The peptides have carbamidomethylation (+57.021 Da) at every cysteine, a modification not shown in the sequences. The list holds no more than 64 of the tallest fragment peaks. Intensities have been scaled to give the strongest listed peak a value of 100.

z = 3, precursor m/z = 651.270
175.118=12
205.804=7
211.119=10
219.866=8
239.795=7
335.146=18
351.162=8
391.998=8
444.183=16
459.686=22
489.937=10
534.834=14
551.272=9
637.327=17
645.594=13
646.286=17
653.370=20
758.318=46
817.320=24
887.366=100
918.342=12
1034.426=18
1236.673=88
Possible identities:
  ARGPTCN[Deamidated]EFTGQCHCR [0.85]
  another sequence or form [0.15]
Modifications: deamidation on N7 | Share of listed intensity explained: 55% | Bonds covered: 6 of 15 | Protein: Laminin subunit beta-2 (LAMB2, P55268) | Protein positions: 1102-1117 | Measured neutral mass: 1950.788 Da
Peaks accounted for: {"887.366": "b8", "758.318": "b7", "817.320": "y6", "459.686": "y7^2", "1034.426": "b9", "335.146": "y2", "444.183": "b8^2", "645.594": "parent-NH3^3", "175.118": "y1", "211.119": "b2-NH3"}

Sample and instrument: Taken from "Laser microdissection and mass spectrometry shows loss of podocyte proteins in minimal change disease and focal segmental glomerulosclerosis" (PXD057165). Sample from Homo sapiens. Experimental condition: material: kidney glomeruli (laser-microdissected, FFPE biopsy); clinical group: primary focal segmental glomerulosclerosis. The sample was digested using trypsin. What were the spectra measured on? Q Exactive.